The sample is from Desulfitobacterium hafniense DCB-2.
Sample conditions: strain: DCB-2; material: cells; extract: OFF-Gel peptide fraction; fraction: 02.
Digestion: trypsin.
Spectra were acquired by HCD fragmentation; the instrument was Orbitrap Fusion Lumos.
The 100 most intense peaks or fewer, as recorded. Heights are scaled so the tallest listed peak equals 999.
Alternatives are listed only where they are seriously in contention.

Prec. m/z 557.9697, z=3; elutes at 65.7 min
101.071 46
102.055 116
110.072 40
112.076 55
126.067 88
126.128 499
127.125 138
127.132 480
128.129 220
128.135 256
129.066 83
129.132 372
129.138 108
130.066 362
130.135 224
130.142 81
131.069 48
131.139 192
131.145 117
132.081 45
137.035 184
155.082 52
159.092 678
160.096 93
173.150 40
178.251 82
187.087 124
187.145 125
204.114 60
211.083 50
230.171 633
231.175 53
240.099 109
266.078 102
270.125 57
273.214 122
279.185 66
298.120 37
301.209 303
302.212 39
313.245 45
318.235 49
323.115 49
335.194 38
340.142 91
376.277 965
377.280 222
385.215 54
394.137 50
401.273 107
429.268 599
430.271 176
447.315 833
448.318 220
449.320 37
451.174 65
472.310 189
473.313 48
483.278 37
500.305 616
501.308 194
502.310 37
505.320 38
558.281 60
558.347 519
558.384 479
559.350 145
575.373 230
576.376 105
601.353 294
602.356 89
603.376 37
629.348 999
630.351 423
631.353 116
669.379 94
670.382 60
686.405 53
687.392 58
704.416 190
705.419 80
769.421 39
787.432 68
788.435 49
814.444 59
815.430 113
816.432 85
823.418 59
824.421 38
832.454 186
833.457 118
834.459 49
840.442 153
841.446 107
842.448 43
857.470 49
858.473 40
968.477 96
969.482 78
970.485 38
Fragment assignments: Q immonium 101.071, E immonium 102.055, H immonium 110.072, tag reporter 126.128, tag reporter 127.125, tag reporter 127.132, tag reporter 128.129, tag reporter 128.135, tag reporter 129.132, tag reporter 129.138, tag reporter 130.135, tag reporter 130.142, tag reporter 131.139, tag reporter 131.145, W immonium 159.092, W immonium 13C 160.096, whole tag 230.171, whole tag 13C 231.175, a1 273.214, b1 301.209, b1 13C 302.212, internal WH[+15.9949] 340.142, y1 376.277, y1 13C 377.280, a2 401.273, b2 429.268, b2 13C 430.271, y2 447.315, y2 13C 448.318, y2 13C2 449.320, a3 472.310, a3 13C 473.313, b3-NH3 483.278, b3 500.305, b3 13C 501.308, b3 13C2 502.310, y3 575.373, y3 13C 576.376, a4 601.353, a4 13C 602.356, b4 629.348, b4 13C 630.351, b4 13C2 631.353, y4-H2O 686.405, y4-NH3 687.392, y4 704.416, y4 13C 705.419, a5 787.432, a5 13C 788.435, b5 815.430, b5 13C 816.432, y5-NH3 840.442, y5-NH3 13C 841.446, y5-NH3 13C2 842.448, y5 857.470, y5 13C 858.473, b6 968.477, b6 13C 969.482, b6 13C2 970.485
Best candidate: [+229.1629]-AQAEWH[+15.9949]EQAK[+229.1629] (fairly confident, 90%)
Modifications: a TMT 6/10/11-plex tag on the N-terminus, oxidation on H6 and a TMT 6/10/11-plex tag on K10
Elemental formula: C68[13C]8H116N18[15N]2O22
Monoisotopic mass: 1670.8782 Da
Cleavages seen: 9 of 9
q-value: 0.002
From protein: Major membrane immunogen, membrane-anchored lipoprotein (Dhaf_1503, B8FP30)
Stretches of unproven order: none